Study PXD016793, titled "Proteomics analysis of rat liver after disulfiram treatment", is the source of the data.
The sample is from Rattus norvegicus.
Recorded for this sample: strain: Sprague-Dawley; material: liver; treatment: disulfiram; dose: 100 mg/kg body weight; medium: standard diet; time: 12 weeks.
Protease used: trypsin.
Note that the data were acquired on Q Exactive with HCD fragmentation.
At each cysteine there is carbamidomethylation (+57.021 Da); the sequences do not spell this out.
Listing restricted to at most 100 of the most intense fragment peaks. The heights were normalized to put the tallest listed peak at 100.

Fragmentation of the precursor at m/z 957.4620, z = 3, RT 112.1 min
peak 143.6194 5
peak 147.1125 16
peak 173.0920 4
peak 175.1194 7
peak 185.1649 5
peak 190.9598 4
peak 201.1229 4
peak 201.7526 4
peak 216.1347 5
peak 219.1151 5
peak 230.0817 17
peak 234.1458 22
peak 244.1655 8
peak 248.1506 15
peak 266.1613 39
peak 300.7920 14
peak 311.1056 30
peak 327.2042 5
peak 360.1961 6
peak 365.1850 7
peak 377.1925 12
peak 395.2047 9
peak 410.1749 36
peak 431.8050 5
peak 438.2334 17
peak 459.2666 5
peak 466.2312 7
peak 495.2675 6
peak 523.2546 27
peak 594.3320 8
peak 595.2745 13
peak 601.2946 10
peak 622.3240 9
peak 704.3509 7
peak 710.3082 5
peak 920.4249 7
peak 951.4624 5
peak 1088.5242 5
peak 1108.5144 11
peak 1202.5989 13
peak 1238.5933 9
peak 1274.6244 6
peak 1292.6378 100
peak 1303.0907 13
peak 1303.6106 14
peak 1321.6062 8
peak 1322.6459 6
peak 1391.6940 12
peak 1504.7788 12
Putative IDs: {"HKEWDTFYSEILGRPTTVDETMSK": "90%"}
Chemical formula: C127H192N32O42S
Theoretical neutral mass: 2869.3593 Da
Share of listed intensity explained: 33%
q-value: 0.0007
Measured neutral mass: 2869.364 Da
Peak labels:
mz,ion
266.1613,b2
234.1458,y2
147.1125,y1
248.1506,b2-H2O
1303.6106,y12-H2O
595.2745,y5
1303.0907,y22 2+
377.1925,b3-H2O
1108.5144,y10
1238.5933,y21 2+
395.2047,b3
466.2312,y4
365.1850,y3
216.1347,y2-H2O
951.4624,p-H2O 3+
710.3082,y6